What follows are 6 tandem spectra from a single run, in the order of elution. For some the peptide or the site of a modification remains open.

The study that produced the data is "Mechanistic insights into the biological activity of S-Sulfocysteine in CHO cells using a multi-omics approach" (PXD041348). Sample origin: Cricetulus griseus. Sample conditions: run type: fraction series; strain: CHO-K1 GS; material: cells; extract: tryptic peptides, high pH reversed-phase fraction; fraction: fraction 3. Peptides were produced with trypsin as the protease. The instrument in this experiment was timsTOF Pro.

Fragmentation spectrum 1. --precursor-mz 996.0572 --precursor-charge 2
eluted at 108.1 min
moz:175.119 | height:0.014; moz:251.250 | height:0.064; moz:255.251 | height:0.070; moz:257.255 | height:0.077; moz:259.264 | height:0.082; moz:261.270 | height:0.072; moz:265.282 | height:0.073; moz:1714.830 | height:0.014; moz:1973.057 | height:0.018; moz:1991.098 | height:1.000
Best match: [+304.2071]-SSISALNSSQLEPVVR - 60%
Neutral mass: 1990.100 Da
Annotation: y1 (175.119); p (1991.098)

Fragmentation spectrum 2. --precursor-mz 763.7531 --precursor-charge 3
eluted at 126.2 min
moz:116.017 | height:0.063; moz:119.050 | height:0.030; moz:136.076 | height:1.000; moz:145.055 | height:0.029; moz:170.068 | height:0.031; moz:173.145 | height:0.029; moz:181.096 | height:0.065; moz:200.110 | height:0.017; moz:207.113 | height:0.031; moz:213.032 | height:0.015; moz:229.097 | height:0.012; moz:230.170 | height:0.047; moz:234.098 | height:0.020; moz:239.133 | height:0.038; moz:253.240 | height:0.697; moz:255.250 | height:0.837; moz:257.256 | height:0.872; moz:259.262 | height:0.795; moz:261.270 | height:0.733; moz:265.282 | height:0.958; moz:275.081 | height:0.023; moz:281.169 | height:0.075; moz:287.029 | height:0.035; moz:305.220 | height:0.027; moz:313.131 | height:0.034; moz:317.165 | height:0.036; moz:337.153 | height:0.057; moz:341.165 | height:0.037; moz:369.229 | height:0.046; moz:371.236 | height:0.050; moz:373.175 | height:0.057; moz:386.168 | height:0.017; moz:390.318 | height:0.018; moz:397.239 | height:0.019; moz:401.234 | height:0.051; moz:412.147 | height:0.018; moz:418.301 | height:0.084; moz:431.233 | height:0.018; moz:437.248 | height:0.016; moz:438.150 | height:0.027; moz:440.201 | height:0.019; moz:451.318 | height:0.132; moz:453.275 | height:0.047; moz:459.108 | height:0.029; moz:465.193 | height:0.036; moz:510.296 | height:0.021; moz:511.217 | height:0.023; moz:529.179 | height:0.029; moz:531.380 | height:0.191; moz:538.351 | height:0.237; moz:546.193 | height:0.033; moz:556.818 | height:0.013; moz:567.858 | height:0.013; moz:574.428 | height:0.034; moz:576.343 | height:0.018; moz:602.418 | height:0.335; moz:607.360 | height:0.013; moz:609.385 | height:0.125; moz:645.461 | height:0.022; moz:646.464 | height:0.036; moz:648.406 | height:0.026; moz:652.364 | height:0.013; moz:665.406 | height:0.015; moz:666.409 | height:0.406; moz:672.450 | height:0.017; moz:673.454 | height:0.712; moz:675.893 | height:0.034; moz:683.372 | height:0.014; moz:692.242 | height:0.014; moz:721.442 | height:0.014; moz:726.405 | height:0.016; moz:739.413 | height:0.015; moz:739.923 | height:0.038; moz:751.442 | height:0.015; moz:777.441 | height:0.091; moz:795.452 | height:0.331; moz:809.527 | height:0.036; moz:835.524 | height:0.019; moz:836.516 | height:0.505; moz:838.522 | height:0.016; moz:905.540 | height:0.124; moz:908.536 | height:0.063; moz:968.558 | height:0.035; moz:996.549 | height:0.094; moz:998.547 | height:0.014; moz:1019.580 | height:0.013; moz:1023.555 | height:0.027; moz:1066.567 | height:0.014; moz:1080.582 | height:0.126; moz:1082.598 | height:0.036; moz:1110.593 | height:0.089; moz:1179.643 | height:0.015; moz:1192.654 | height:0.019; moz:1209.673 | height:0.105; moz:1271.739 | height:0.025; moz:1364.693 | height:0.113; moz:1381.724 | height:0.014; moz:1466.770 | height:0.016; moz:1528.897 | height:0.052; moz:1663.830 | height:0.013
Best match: [+304.2071]-LIAAYC[+57.0215]NVGDIEGASK[+304.2071] - 99%
Chemical formula: C88[13C]14H167N21[15N]4O31S
Neutral mass: 2288.237 Da
Annotation: imm Y (136.076); C[+57.0215]N internal (275.081); NVGD internal (386.168); b1 (418.301); y1 (451.318); b2 (531.380); y2 (538.351); a3 (574.428); b3 (602.418); y3 (609.385); a4 (645.461); y4-H2O (648.406); y4 (666.409); b4 (673.454); y5-H2O (777.441); y5 (795.452); b5 (836.516); y6 (908.536); a6 (968.558); b6 (996.549); y7 (1023.555); y8 (1080.582); a7 (1082.598); b7 (1110.593); y9 (1179.643); b8 (1209.673); b10-NH3 (1364.693); b10 (1381.724); b13-NH3 (1663.830)

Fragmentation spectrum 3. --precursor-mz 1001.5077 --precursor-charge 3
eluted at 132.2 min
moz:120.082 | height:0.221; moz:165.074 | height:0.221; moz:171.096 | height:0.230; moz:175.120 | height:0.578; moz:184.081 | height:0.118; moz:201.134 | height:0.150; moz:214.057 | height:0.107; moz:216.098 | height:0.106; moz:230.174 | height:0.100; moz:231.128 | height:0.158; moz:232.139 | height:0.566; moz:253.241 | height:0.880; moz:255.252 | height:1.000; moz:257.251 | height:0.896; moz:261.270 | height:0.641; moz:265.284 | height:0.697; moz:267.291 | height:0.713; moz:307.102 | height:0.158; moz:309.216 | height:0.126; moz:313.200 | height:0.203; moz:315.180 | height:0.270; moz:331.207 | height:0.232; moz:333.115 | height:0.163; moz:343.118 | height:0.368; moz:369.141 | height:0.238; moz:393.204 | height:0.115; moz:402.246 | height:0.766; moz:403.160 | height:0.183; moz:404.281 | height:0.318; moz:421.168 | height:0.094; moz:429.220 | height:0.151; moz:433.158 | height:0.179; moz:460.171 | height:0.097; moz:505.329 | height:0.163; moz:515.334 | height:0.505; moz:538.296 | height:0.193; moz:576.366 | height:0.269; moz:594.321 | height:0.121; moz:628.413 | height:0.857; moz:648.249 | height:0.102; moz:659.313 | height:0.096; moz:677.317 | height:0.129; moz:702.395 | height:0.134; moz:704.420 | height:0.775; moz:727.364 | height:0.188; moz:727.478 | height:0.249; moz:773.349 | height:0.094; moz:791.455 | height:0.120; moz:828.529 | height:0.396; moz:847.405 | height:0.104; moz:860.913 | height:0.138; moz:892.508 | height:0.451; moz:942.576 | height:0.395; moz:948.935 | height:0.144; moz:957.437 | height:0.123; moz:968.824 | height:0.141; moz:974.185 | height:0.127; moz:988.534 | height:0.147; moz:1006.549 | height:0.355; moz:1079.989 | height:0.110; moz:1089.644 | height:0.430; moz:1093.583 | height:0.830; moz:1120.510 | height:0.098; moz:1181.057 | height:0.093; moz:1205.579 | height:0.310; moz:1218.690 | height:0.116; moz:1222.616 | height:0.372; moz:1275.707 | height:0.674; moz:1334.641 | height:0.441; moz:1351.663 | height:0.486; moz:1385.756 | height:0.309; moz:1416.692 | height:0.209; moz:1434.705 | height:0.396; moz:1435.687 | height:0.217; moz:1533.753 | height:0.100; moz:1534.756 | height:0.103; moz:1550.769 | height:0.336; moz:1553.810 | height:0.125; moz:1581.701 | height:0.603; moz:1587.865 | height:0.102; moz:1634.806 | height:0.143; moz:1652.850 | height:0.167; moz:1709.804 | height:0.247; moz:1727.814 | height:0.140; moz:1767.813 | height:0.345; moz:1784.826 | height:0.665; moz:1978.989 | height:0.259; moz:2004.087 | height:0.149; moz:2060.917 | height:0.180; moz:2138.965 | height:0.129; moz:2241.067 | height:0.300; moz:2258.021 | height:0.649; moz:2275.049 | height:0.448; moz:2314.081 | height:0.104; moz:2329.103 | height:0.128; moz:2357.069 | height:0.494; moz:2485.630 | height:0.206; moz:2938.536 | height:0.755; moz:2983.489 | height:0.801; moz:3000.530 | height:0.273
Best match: [+304.2071]-VTAQSTNSEETM[+15.9949]QGEFNTVLLAVGR - 99%
Chemical formula: C120[13C]7H209N33[15N]2O46S
Neutral mass: 3001.501 Da
Annotation: imm F (120.082); y1 (175.120); QS internal (216.098); y2 (232.139); y3-H2O (313.200); y3 (331.207); y4 (402.246); b1 (404.281); b2 (505.329); y5 (515.334); b3 (576.366); y6 (628.413); y13++ (702.395); b4 (704.420); y7 (727.478); b5 (791.455); y8 (828.529); b6 (892.508); y9 (942.576); b7-H2O (988.534); b7 (1006.549); y10 (1089.644); b8 (1093.583); b9-NH3 (1205.579); y11 (1218.690); b9 (1222.616); y12 (1275.707); b10-NH3 (1334.641); b10 (1351.663); y13-H2O (1385.756); b11-H2O (1434.705); b11-NH3 (1435.687); y14-NH3 (1533.753); y14-NH3 M+1 (1534.756); y14 (1550.769); y15-NH3 (1634.806); b13-H2O (1709.804); b13 (1727.814); b14-NH3 (1767.813); b14 (1784.826); y18-H2O (1978.989); b16 (2060.917); b18-H2O (2258.021); b19-H2O (2357.069)

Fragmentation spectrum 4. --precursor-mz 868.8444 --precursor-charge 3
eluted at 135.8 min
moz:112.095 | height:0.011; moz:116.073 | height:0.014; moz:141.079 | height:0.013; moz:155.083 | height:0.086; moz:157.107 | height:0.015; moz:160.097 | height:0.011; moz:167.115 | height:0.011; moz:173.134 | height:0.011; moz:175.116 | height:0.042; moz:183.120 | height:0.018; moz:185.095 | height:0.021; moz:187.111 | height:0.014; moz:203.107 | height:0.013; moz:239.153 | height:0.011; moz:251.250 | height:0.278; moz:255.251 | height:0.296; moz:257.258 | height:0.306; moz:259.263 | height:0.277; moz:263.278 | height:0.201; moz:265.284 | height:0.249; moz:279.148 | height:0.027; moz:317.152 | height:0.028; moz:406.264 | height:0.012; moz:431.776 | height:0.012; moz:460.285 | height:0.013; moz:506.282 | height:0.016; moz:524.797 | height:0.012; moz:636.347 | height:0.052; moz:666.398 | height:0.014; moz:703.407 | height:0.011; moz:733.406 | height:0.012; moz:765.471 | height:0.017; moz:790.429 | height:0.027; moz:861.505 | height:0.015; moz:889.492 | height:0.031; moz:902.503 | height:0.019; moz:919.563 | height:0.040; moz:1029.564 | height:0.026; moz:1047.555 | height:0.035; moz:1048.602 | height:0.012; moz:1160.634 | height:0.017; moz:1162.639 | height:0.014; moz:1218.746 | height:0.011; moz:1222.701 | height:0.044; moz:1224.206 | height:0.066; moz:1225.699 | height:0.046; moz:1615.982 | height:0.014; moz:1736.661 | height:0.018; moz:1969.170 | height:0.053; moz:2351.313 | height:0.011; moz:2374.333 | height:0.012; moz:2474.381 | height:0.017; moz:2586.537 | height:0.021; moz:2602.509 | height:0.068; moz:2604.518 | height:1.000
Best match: [+304.2071]-TTEPGVTGLILAVEGPASK[+304.2071]R - 90%
Chemical formula: C103[13C]14H200N26[15N]4O35
Neutral mass: 2603.511 Da
Annotation: y1-H2O (157.107); y1 (175.116); b1 (406.264); y5++ (431.776); y6++ (460.285); y7++ (524.797); b3 (636.347); y10++ (666.398); b4 (733.406); b5 (790.429); b6 (889.492); y6 (919.563); b8-H2O (1029.564); b8 (1047.555); y7 (1048.602); b9 (1160.634); y17 (1969.170); p (2604.518)

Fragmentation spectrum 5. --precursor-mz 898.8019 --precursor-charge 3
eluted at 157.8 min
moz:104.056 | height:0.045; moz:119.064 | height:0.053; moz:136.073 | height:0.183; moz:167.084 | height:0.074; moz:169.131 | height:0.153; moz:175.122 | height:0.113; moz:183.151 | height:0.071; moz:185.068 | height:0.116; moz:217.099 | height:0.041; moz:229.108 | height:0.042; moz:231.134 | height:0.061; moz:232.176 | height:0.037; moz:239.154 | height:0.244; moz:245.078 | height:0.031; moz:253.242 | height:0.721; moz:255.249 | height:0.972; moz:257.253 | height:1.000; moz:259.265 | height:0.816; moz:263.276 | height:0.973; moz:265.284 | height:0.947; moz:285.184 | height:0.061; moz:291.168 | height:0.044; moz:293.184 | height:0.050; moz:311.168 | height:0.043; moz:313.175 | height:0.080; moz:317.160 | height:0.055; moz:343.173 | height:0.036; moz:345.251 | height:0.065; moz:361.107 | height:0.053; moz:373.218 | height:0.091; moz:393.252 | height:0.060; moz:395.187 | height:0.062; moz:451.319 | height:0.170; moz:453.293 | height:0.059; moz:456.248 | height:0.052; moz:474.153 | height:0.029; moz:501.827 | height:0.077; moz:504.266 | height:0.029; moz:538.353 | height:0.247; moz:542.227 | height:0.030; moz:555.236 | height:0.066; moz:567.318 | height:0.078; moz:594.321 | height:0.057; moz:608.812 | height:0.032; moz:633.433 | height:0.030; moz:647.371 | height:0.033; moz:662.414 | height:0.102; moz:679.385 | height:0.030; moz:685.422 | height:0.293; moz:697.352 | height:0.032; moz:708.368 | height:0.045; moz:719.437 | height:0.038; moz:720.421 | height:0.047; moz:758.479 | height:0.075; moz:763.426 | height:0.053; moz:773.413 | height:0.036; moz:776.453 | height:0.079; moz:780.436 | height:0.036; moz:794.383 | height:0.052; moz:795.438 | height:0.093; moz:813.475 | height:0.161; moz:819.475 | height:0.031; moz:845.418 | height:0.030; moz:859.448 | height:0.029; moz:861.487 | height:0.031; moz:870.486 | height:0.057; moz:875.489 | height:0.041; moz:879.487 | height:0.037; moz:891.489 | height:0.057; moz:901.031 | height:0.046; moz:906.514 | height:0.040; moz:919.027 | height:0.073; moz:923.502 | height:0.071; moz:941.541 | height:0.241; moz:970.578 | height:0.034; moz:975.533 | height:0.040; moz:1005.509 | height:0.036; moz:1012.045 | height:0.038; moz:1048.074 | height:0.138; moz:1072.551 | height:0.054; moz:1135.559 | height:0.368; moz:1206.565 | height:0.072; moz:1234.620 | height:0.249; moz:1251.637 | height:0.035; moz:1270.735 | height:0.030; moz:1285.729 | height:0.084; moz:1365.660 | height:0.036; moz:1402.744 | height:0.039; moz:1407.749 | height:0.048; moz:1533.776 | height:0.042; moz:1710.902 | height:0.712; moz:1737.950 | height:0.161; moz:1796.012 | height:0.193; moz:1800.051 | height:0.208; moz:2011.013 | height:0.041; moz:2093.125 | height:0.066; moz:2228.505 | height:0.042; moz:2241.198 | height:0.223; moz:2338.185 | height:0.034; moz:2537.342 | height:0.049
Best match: [+304.2071]-FPLGGDDEVMSSTLQQFSK[+304.2071] - 99%
Chemical formula: C107[13C]14H190N24[15N]4O38S
Neutral mass: 2693.384 Da
Annotation: y1 (451.319); y2 (538.353); b3 (662.414); y3 (685.422); b4 (719.437); b5 (776.453); y11++ (780.436); y4 (813.475); b6 (891.489); y5 (941.541); b8 (1135.559); b9 (1234.620); b10 (1365.660)

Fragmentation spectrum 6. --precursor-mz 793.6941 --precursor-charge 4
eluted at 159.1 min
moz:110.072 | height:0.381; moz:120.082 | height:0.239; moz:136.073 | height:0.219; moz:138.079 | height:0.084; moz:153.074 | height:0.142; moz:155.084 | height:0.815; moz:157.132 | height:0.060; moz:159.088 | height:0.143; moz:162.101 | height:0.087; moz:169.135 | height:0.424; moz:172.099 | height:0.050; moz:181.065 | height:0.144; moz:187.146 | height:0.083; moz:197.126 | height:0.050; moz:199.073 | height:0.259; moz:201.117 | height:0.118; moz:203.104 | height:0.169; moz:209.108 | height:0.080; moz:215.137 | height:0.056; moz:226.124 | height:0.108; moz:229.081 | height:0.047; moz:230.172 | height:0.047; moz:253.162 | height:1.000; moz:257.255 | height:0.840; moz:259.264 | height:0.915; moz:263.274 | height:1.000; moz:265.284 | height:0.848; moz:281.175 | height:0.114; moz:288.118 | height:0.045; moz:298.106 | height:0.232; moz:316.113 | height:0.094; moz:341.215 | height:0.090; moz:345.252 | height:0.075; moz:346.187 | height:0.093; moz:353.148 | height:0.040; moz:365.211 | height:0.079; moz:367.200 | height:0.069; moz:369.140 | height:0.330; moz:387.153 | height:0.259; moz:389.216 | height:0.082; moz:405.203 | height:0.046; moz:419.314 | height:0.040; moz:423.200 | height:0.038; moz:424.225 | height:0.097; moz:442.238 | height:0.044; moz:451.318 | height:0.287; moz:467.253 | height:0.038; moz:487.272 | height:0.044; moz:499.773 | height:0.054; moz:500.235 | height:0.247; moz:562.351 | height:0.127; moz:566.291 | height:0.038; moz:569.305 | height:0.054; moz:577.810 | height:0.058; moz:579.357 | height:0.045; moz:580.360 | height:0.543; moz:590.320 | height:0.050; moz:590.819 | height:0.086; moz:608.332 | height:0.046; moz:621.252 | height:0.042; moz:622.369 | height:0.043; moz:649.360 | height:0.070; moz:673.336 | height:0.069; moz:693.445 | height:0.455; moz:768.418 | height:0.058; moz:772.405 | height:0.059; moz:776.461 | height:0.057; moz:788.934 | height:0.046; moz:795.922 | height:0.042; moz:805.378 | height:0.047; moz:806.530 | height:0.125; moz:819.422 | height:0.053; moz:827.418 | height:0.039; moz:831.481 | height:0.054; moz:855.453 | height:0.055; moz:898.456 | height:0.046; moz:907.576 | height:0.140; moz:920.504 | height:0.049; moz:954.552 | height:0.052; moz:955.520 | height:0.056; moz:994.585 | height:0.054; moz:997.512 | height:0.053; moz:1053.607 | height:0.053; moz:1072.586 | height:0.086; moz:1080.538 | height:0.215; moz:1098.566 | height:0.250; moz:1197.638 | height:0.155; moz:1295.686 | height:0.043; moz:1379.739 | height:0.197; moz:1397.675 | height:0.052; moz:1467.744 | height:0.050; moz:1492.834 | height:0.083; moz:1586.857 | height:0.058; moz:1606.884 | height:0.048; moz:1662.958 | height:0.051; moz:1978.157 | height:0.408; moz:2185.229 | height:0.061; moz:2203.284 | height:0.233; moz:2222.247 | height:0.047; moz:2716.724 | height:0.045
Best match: [+42.0106]-GESALESGPVPGAPGGGPVHAVTVVTLLEK[+304.2071] - 90%
Chemical formula: C135[13C]7H232N34[15N]2O45
Neutral mass: 3170.747 Da
Annotation: imm H (110.072); b2 (229.081); a3 (288.118); b3-H2O (298.106); b3 (316.113); b4-H2O (369.140); b4 (387.153); y1 (451.318); b5 (500.235); y2-H2O (562.351); y2 (580.360); y3 (693.445); y4 (806.530); y5 (907.576); y19++ (1053.607); y17 (1978.157); y20 (2203.284)